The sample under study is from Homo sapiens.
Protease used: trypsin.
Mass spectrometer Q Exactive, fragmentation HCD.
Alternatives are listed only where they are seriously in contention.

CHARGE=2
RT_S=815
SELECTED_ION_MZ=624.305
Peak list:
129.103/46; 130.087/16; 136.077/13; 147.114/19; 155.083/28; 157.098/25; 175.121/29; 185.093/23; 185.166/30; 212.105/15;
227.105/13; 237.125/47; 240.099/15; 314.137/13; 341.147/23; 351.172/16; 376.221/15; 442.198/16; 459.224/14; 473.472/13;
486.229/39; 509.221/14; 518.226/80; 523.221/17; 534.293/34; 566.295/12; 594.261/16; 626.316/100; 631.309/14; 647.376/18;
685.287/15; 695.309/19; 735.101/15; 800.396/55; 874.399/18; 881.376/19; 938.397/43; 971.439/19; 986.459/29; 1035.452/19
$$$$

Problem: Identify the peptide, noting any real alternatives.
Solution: VLPGGETAGDM(+15.99)GK
Match confidence: 99%

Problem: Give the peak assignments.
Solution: y1-H2O+ (129.10), y1-NH3+ (130.09), y1+ (147.11), a2+ (185.17), internal-PGG (212.11), internal-PGGE (341.15), y3+ (351.17), internal-PGGET (442.20), y5-CH4SO+ (459.22), y11-CH4SO++ (486.23), y11-H2O++ (509.22), y11++ (518.23), y5+ (523.22), y6+ (594.26), y7-CH4SO+ (631.31), y7+ (695.31), y10-CH4SO+ (874.40), y9+ (881.38), y10+ (938.40), y11+ (1035.45)

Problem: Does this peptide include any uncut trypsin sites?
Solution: Zero.

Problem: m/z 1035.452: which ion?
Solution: m/z 1035.452: y11+, the last 11 residues (PGGETAGDMGK), charge 1+.